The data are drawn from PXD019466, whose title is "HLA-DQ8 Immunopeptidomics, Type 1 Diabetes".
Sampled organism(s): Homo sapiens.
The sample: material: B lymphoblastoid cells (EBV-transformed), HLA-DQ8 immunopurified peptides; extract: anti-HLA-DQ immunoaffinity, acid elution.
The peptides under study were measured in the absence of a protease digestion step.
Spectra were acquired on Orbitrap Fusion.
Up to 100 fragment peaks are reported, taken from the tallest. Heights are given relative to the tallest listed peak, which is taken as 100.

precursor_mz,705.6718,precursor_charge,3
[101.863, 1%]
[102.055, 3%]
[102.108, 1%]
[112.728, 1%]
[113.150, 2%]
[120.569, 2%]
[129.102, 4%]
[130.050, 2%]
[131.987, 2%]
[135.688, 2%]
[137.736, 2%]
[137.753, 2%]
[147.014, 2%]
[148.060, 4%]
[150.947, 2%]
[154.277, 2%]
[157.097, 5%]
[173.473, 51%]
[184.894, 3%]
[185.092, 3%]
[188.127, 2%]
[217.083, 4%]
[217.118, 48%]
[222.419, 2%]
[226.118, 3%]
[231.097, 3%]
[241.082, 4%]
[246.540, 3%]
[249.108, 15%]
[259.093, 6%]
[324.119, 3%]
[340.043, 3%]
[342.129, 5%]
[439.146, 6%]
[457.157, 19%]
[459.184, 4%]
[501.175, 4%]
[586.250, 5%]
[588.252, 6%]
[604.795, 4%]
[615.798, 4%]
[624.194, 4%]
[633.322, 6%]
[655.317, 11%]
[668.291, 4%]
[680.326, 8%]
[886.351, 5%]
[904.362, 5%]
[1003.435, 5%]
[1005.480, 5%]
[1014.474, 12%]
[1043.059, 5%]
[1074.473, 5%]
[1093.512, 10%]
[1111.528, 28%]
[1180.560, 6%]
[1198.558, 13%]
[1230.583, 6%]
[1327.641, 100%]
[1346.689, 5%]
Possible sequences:
1. EETDLISPPQEEVKSSEPT (90%)
Chemical formula: C89H143N21O38; Calculated monoisotopic mass: 2113.9903 Da; Mass error: +1.5 ppm; Cleavages seen: 6 of 18; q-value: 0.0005; Protein match: Trans-Golgi network integral membrane protein 2 (TGOLN2, O43493); Location: 300-318; Protein's organism: Homo sapiens
Fragment assignments:
m/z 217.118: y2
m/z 1005.480: y9
m/z 1230.583: y11
m/z 615.798: y11 2+
m/z 1327.641: y12
m/z 259.093: b2
m/z 588.252: b5
m/z 655.317: y12-H2O 2+
m/z 241.082: b2-H2O
m/z 342.129: b3-H2O
m/z 457.157: b4-H2O
m/z 1093.512: b10-NH3
m/z 102.055: a1
m/z 231.097: a2
m/z 157.097: SP-CO internal
m/z 185.092: SP internal
m/z 217.083: TD internal
m/z 226.118: PQ internal
m/z 680.326: PPQEEV internal